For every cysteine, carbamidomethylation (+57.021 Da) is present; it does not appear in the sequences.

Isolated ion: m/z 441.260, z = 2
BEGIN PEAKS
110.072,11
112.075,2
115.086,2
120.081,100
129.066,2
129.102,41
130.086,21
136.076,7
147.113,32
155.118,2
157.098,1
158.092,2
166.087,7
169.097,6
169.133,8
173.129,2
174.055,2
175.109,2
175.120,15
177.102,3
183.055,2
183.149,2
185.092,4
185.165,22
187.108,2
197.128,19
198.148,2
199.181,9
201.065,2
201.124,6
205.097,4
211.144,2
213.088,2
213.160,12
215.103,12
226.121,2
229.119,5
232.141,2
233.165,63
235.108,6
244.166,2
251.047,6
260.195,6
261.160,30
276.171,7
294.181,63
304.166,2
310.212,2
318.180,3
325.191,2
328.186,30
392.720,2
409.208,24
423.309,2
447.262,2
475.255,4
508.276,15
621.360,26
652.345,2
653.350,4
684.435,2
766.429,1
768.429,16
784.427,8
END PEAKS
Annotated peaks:
mz,ion
147.113,y1 +K
294.181,y2 +F
409.208,y3 +D
508.276,y4 +V
621.360,y5 +L
768.429,y6 +F
261.160,b2 +IF
129.102,y1-H2O
130.086,y1-NH3
276.171,y2-H2O
233.165,a2
185.165,internal-LV-CO
187.108,internal-VD-CO
213.160,internal-LV
215.103,internal-VD
328.186,internal-LVD
475.255,internal-FLVD
120.081,imm(F)
Ranking: {"IFLVDFK": "99%"}
Modified residues: none
Chemical formula: C45H68N8O10
Calculated monoisotopic mass: 880.5058 Da
Explained intensity: 74%
Bond coverage: 6 of 6
Measured neutral mass: 880.505 Da
Cleavage: one end was not made by the enzyme

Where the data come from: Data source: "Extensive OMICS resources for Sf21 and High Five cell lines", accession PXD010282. Species listed for the study: Spodoptera frugiperda and Trichoplusia ni. Sample conditions: strain: Sf21; material: cells; extract: tryptic peptides, high pH reversed-phase prefractionated; method: MaxQuant Andromeda peak list, HCD FTMS. Peptides were generated by digestion with trypsin. Fragments with a clear isotope pattern were recalculated as singly charged ions.